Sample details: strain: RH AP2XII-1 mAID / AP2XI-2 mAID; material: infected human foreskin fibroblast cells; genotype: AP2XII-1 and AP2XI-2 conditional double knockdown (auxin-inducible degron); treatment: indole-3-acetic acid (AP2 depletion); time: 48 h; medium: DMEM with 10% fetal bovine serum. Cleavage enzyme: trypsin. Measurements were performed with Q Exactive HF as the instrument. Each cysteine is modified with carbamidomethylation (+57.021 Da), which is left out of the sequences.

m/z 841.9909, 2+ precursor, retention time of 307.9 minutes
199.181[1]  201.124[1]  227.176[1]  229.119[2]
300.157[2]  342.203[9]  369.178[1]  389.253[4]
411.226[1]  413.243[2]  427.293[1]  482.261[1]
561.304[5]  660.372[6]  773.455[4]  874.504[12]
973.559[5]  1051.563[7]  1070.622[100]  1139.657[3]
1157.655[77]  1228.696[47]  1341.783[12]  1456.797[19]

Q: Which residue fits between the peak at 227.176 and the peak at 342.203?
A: The gap amounts to 115.027; the matching residue is aspartate (D) at residue mass 115.027.

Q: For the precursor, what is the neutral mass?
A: 1681.967 Da, obtained as 2 × (m/z − 1.00728).

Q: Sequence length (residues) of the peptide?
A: 16 amino acid residues.

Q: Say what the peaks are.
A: 389.253 = y3 +LTR, 561.304 = y5 +GD, 660.372 = y6 +V, 773.455 = y7 +I, 874.504 = y8 +T, 973.559 = y9 +V, 1070.622 = y10 +P, 1157.655 = y11 +S, 1228.696 = y12 +A, 1341.783 = y13 +L, 1456.797 = y14 +D, 227.176 = b2 +LL, 342.203 = b3 +D, 1139.657 = y11-H2O, 199.181 = a2, 201.124 = internal-VT, 229.119 = internal-LD, 300.157 = internal-DLA, 413.243 = internal-LDLA

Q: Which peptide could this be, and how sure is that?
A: {"LLDLASPVTIVGDLTR": "99%"}